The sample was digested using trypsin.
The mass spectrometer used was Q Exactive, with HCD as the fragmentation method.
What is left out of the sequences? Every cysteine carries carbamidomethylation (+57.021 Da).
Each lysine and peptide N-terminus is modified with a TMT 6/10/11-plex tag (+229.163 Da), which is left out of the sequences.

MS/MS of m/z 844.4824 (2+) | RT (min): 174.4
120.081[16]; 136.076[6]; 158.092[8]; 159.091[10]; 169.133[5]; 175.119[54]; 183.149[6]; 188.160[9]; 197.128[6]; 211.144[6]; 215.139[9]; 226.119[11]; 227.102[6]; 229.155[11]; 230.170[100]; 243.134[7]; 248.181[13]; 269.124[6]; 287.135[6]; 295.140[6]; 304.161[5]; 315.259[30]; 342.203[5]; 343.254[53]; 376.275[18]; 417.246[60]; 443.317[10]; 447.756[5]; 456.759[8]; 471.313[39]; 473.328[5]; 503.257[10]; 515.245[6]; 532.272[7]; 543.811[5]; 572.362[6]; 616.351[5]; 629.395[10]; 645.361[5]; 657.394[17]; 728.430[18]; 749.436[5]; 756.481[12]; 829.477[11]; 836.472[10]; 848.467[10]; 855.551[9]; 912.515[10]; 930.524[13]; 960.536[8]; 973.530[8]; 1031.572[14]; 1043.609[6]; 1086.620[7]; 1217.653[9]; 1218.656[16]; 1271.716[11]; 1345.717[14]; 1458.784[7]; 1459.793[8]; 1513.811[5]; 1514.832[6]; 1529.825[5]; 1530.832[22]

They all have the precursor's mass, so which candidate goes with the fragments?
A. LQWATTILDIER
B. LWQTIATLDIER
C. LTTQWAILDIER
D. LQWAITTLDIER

(A)
Ion types: b and y; matched: 17 for A, 12 for B, 11 for C and 15 for D.

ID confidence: 0.99
Identified fragments:
230.170	tag ion
417.246	y3
175.119	y1
343.254	b1
471.313	b2
315.259	a1
728.430	b4
657.394	b3
1031.572	y9
1345.717	y11
930.524	b6
829.477	b5
1271.716	b9
443.317	a2
912.515	b6-H2O
159.091	imm(W)
629.395	a3
1217.653	y10
215.139	int. TI
158.092	y1-NH3
960.536	y8
243.134	int. IE
532.272	y4
287.135	y2-NH3
515.245	y4-NH3
197.128	int. TI-H2O
1043.609	b7
304.161	y2
342.203	int. ILD
645.361	y5